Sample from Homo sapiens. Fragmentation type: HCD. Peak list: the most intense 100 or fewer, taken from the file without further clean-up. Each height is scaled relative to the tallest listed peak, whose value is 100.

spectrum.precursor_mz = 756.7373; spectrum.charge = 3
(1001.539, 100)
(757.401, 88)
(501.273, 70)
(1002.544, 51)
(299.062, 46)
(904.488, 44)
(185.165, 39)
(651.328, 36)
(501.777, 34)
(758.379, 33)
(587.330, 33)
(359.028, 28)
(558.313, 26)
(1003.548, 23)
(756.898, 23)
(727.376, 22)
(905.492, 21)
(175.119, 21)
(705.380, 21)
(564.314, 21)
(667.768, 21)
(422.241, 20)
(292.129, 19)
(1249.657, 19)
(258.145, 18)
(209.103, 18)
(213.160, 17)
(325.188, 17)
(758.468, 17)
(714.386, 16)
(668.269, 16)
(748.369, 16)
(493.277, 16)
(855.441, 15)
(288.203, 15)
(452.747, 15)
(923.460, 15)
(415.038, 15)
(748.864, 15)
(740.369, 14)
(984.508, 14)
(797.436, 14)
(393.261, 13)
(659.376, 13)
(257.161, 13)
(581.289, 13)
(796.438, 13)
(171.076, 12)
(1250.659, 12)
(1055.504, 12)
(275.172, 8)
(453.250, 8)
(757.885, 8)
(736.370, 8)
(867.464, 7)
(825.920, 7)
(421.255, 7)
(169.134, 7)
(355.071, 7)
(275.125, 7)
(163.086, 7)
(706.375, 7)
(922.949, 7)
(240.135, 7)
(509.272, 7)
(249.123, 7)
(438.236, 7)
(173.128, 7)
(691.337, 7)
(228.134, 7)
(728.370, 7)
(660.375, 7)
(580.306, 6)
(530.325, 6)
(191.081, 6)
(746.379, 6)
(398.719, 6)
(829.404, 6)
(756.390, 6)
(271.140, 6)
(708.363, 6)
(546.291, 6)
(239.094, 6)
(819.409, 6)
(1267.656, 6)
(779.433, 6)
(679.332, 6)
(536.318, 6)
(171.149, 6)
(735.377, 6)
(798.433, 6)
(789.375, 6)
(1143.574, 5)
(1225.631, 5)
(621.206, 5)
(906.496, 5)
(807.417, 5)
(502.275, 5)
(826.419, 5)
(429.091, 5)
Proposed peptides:
1) VLAHHFGKEFTPPVQAAYQK - 99%
PTMs: none | Chemical formula: C107H158N28O27 | Theoretical neutral mass: 2267.1851 Da | Error: +2.2 ppm | Explained intensity: 45% | Bonds covered: 12 of 19 | Species: Homo sapiens | Observed mass: 2267.190 Da
Identified fragments:
  275.172 y2 +QK
  438.236 y3 +Y
  509.272 y4 +A
  580.306 y5 +A
  708.363 y6 +Q
  904.488 y8 +PV
  452.747 y8²⁺
  1001.539 y9 +P
  501.273 y9²⁺
  1249.657 y11 +FT
  213.160 b2 +VL
  421.255 b4 +AH
  558.313 b5 +H
  705.380 b6 +F
  1267.656 b11
  257.161 y2-H2O
  258.145 y2-NH3
  691.337 y6-NH3
  984.508 y9-NH3
  185.165 a2
  393.261 a4
  271.140 int QAA
  325.188 int PVQ
  422.241 int PPVQ
  493.277 int PPVQA
  564.314 int PPVQAA
  453.250 y8²⁺ isotope
  501.777 y9²⁺ isotope
  502.275 y9²⁺ 2nd isotope
  905.492 y8 isotope
  906.496 y8 2nd isotope
  1002.544 y9 isotope
  1003.548 y9 2nd isotope
  1250.659 y11 isotope